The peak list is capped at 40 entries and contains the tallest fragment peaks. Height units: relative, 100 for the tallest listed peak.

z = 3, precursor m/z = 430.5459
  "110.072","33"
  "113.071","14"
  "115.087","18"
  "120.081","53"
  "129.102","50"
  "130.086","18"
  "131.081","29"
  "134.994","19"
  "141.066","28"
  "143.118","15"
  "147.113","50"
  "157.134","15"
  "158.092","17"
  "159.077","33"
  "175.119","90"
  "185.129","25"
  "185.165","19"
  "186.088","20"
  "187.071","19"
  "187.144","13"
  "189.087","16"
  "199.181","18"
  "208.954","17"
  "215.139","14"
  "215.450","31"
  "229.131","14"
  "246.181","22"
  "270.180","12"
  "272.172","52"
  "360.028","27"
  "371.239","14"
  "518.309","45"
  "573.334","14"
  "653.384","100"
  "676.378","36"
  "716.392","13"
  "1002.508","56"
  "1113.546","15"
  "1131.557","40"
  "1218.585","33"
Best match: ASESFDGPRPAR
Match confidence: 0.65
Observed mass: 1288.616 Da
Peak assignments:
175.119 → y1
653.384 → y6
1002.508 → y9
1131.557 → y10
1218.585 → y11
159.077 → b2
158.092 → y1-NH3
229.131 → y2-NH3
1113.546 → y10-H2O
141.066 → b2-H2O
131.081 → a2
120.081 → imm. F

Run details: Taxonomy: Brachypodium distachyon. Co-IP eluates run briefly on 12.5% SDS-PAGE, excised as single band, reduced, alkylated, in-gel trypsin digested; nanoLC on C18 PepMap 25 cm, 30 min gradient; Q Exactive HF-X top-15 DDA with HCD. Sample conditions: material: leaf; health: healthy; extract: co-immunoprecipitation eluate, in-gel trypsin digest. Protein digestion was performed with trypsin. Charge deconvolution was applied to those fragments whose charge was readable.